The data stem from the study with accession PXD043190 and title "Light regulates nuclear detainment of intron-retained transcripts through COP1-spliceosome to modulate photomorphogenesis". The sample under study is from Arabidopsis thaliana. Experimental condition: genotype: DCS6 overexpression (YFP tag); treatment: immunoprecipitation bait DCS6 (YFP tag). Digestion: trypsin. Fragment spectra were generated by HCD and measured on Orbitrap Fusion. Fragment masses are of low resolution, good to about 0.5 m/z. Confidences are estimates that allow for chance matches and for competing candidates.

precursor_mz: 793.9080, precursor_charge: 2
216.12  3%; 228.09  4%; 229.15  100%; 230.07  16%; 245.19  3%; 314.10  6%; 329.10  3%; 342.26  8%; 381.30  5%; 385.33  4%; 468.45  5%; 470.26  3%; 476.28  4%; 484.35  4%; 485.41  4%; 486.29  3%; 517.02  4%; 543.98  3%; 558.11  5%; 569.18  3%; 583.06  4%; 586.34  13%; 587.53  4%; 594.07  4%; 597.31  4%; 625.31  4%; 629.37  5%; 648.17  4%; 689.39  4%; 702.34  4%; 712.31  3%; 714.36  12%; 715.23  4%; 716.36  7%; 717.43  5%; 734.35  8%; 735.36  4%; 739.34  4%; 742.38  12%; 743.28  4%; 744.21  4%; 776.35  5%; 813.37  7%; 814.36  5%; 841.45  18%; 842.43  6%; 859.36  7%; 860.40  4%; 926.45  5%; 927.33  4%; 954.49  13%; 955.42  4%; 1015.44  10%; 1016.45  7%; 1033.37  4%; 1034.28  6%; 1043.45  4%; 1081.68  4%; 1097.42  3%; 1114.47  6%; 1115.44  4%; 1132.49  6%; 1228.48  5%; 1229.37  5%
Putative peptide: NTLM[+15.9949]GSNPDSVLLPL
Confidence: 0.99
Molecular formula: C68H115N17O24S; Calculated monoisotopic mass: 1585.8022 Da; Error: -0.4 ppm; Share of listed intensity explained: 39%; Cleavages seen: 8 of 14; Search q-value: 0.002; Precursor neutral mass: 1585.801 Da; Termini: one end was not made by the enzyme; Order taken from the database: N1-T2, G5-N7, P8-S10, P14-L15
Fragment annotation: 229.15 y2+ +PL; 342.26 y3+ +L; 216.12 b2+ +NT; 329.10 b3+ +L; 476.28 b4+ +M[+15.9949]; 734.35 b7+ +GSN; 1033.37 b10+ +PDS; 1132.49 b11+ +V; 716.36 b7-H2O+; 813.37 b8-H2O+; 1015.44 b10-H2O+; 1114.47 b11-H2O+; 1228.48 b12-NH3+; 735.36 b7+ M+1